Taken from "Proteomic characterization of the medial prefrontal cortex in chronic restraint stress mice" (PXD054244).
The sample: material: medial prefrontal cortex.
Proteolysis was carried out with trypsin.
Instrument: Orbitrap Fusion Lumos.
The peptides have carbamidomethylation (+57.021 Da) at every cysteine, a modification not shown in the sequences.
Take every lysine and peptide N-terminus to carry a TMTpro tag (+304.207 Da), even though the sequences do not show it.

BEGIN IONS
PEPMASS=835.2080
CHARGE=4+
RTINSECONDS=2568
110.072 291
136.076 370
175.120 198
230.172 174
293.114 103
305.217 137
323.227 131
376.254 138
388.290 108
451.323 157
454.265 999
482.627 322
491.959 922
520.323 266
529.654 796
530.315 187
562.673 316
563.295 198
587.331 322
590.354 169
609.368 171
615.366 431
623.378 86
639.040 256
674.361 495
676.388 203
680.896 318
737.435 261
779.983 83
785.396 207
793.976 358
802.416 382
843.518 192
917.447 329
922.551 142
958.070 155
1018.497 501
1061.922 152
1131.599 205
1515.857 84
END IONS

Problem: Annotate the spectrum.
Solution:
* 110.072 = Imm-H
* 136.076 = Imm-Y
* 175.120 = y1
* 293.114 = internal YE
* 305.217 = intact tag
* 454.265 = b6+++
* 491.959 = b7+++
* 529.654 = b8+++
* 562.673 = b9+++
* 563.295 = b2
* 587.331 = y7
* 615.366 = b11+++
* 623.378 = b5++
* 639.040 = b12+++
* 674.361 = y8
* 676.388 = b3
* 680.896 = b6++
* 737.435 = b7++
* 785.396 = y9-NH3
* 793.976 = b8++
* 802.416 = y9
* 843.518 = b9++
* 917.447 = y10
* 922.551 = b11++
* 958.070 = b12++
* 1018.497 = y11

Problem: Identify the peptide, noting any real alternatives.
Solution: EEIHKDLLVTGAYEITDQSGGAGGLR
Assignment confidence: 99%

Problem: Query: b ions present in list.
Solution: b2, b3, b5, b6, b7, b8, b9, b11 and b12.

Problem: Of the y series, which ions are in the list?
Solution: y1, y7, y8, y9, y10 and y11.